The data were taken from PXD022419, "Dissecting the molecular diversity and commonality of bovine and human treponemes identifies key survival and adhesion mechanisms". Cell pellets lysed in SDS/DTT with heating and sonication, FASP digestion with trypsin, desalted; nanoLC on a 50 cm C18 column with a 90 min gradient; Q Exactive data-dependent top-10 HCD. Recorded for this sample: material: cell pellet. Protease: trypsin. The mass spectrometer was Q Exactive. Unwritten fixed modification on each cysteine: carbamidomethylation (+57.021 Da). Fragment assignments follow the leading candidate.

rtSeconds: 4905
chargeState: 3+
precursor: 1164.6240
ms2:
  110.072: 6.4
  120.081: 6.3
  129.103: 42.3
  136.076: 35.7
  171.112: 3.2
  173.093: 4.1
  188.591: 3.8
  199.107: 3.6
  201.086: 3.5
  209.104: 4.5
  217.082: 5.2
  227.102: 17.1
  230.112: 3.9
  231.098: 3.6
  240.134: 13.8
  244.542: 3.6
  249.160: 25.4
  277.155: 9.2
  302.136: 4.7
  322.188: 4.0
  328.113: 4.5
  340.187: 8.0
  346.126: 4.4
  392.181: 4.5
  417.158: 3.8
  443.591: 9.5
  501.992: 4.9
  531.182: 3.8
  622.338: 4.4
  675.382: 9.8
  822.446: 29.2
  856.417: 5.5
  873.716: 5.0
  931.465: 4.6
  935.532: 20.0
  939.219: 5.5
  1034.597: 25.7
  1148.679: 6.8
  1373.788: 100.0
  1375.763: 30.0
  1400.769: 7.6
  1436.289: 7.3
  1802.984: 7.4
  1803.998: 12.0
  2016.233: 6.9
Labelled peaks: 110.07 imm(H), 120.08 imm(F), 136.08 imm(Y), 171.11 internal AV, 173.09 internal TA, 199.11 internal PE-CO, 201.09 internal EA, 209.10 internal HA, 217.08 internal DT, 227.10 internal PE, 230.11 internal TQ, 231.10 internal TE, 249.16 a2, 277.16 b2, 302.14 internal TEA, 322.19 internal ALH, 328.11 internal DTE-H2O, 340.19 internal PEI, 346.13 internal DTE, 392.18 b3, 417.16 internal DTEA, 675.38 y7, 822.45 y8, 931.47 b17++, 935.53 y9, 1034.60 y10, 1373.79 y13, 1802.98 y17, 1804.00 y17 13C
Best match: LYDTEAYTQALHAVITAEKPEIVLFGATTLGR - 90%
Molecular formula: C159H251N39O49
Calculated mass: 3490.8348 Da
Precursor error: +4.4 ppm
Stretches of unproven order: L1-Y2, T4-I15, T16-A17, E18-K19, P20-I22, G26-R32